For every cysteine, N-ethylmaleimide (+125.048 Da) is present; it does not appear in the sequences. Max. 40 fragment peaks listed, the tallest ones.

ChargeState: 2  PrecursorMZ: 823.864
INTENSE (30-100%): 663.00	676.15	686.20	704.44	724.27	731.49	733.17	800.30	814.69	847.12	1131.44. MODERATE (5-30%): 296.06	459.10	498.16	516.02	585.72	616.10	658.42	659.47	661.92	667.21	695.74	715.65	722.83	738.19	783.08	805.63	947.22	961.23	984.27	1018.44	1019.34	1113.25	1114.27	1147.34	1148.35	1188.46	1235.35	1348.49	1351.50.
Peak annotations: 296.06 y3 | 459.10 y4 | 516.02 y5 | 663.00 y6 | 847.12 y8 | 961.23 y9 | 686.20 b6 | 800.30 b7 | 984.27 b9 | 1131.44 b10 | 1188.46 b11 | 1351.50 b12 | 676.15 b12^2 | 733.17 b14^2 | 498.16 y5-H2O | 783.08 b7-NH3 | 1113.25 b10-H2O | 814.69 p-H2O^2 | 1114.27 b10-H2O 13C
Candidate sequences:
- IGTHYNNPSFGYGGY (0.99)
Modified residues: none
Molecular formula: C76H99N19O23
Monoisotopic mass: 1645.7161 Da
Bond coverage: 7 of 14
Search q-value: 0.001
Measured neutral mass: 1645.713 Da

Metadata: Digested with trypsin. Instrument used: Orbitrap Fusion Lumos. Fragmentation used: CID. Fragment tolerance: 0.5 m/z.